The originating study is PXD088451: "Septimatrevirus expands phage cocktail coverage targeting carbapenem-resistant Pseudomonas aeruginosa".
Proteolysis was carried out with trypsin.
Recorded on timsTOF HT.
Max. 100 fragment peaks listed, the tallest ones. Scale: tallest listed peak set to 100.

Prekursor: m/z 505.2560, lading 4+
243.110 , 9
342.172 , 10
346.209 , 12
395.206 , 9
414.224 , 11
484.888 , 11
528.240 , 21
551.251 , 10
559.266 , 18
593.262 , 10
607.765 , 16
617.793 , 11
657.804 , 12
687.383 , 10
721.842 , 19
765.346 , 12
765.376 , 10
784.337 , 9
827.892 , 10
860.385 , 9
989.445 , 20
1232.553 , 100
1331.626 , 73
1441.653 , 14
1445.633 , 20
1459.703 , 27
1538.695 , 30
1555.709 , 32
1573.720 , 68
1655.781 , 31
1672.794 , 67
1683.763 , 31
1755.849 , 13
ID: VFVVNQVN[+0.9840]KEGQFDEHK
Chance of being right: 90%
Also possible: none
Error: +2.2 ppm
Intensity explained: 70%
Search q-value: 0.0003
Protein: Uncharacterized protein (A0A6M4B9T0)
Observed mass: 2016.995 Da
Order taken from the database: V1-V3, N5-Q6, G11-F13, D14-K17
Identified fragments:
243.11	internal NQ
346.21	b3
395.21	y3-18
528.24	y4
559.27	y9^2
657.80	y11-17^2
687.38	b6
721.84	y12-17^2
827.89	y14-18^2
860.39	y7
989.45	y8
1232.55	y10
1331.63	y11
1441.65	y12-18
1555.71	y13-18
1573.72	y13
1655.78	y14-17
1672.79	y14